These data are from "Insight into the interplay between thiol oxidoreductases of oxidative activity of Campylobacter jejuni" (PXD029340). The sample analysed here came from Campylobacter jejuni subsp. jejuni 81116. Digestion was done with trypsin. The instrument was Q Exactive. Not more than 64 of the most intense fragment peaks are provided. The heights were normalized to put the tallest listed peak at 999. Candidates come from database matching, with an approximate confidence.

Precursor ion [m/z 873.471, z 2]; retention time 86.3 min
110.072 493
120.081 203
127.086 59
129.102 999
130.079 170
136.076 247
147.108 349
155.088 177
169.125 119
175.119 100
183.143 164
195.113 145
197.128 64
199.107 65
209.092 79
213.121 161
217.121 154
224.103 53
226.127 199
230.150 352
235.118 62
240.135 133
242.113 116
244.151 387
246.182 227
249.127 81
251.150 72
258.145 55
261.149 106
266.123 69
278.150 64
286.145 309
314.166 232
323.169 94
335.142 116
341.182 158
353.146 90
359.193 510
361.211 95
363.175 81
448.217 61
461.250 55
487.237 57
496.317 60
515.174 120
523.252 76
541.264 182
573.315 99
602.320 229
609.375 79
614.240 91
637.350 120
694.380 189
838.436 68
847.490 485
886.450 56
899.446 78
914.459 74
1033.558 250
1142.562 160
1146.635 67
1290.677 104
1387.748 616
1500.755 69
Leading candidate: TKEPGSLGEPLYLDVK
Conf.: 0.50
Next best: TKEPGSLGEPLYIDVK (0.50)
The sequence fits with Ile and with Leu.
Measured neutral mass: 1744.927 Da
Explained peaks (first sequence):
y2 +VK: 246.182
y3 +D: 361.211
y5 +YL: 637.350
y7 +PL: 847.490
y9 +GE: 1033.558
y10 +L: 1146.635
y12 +GS: 1290.677
y13 +P: 1387.748
y13++: 694.380
b2 +TK: 230.150
b3 +E: 359.193
b9: 899.446
b14: 1500.755
y1-H2O: 129.102
b2-NH3: 213.121
b3-H2O: 341.182
int PGS-H2O: 224.103
int GSL-H2O: 240.135
int PGS: 242.113
int GSL: 258.145
int PGSLGE: 541.264
int PLYLD: 602.320
immonium Y: 136.076